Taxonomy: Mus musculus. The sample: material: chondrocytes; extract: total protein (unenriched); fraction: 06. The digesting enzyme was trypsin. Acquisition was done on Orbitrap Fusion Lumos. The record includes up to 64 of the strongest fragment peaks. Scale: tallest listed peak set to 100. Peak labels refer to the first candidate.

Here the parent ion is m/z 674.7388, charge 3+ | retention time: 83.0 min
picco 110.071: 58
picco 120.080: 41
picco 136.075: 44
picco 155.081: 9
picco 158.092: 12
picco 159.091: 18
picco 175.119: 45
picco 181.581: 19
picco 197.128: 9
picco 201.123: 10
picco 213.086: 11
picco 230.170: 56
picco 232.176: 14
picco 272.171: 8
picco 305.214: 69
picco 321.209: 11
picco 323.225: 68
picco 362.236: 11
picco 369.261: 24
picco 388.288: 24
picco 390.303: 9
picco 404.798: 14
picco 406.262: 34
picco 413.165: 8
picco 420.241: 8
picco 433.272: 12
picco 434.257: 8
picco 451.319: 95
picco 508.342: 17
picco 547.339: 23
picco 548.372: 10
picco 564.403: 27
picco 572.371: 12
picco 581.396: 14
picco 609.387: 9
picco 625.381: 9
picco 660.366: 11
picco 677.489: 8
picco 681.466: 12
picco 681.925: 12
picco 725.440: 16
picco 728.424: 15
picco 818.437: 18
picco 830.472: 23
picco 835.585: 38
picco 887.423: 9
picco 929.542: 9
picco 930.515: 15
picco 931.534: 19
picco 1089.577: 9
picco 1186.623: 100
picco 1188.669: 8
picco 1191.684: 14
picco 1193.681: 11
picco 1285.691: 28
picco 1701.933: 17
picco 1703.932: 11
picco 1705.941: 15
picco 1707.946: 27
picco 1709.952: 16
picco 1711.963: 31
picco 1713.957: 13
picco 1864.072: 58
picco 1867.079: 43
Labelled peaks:
* 1186.623 = y11
* 305.214 = intact tag
* 175.119 = y1
* 1285.691 = y12
* 369.261 = b1^2+
* 830.472 = y8
* 547.339 = b4^2+
* 725.440 = b8^2+
* 681.925 = b7^2+
* 158.092 = y1-17
* 660.366 = y6
* 929.542 = y9
* 625.381 = b6^2+
* 1089.577 = y10
Plausible peptides:
- [+304.2071]-K[+304.2071]VPC[+57.0215]VGLSIGVER	near certain
Molecular formula: C77[13C]14H158N20[15N]4O24S; Explained intensity: 26%; Protein match: Histidine--tRNA ligase, cytoplasmic (Hars1, Q61035); Organism: Mus musculus; Measured neutral mass: 2021.195 Da; Residues whose order the peaks leave open: I9-E12